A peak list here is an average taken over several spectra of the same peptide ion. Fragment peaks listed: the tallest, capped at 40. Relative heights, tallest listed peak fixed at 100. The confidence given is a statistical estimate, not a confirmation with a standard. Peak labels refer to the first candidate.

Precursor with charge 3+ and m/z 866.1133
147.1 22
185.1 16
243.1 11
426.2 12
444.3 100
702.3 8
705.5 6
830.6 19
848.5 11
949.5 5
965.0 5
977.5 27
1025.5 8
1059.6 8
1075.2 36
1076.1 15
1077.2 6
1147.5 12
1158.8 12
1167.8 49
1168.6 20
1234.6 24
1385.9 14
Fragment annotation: 147.1 [y1 +K], 444.3 [y4 +PSL], 1385.9 [y13], 830.6 [y15^2 +HH], 1075.2 [y20^2], 1167.8 [y22^2 +GQ], 243.1 [y2-NH3], 426.2 [y4-H2O], 1158.8 [y22-H2O^2], 705.5 [b13-H2O^2]
Suggested sequence: VYGQTATTDHHSELTDIGIIPSLK
Confidence: 0.90
Modified residues: none; Chemical formula: C114H182N30O39; Calculated mass: 2595.3180 Da; Explained intensity: 63%; Backbone bonds with an ion: 6 of 23; Residues whose order the peaks leave open: V1-Y2, G3-Q4, T5-D9, S12-I20, P21-L23

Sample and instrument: The sample comes from Zea mays. These are HCD spectra. Fragment m/z values are accurate only to about 0.5.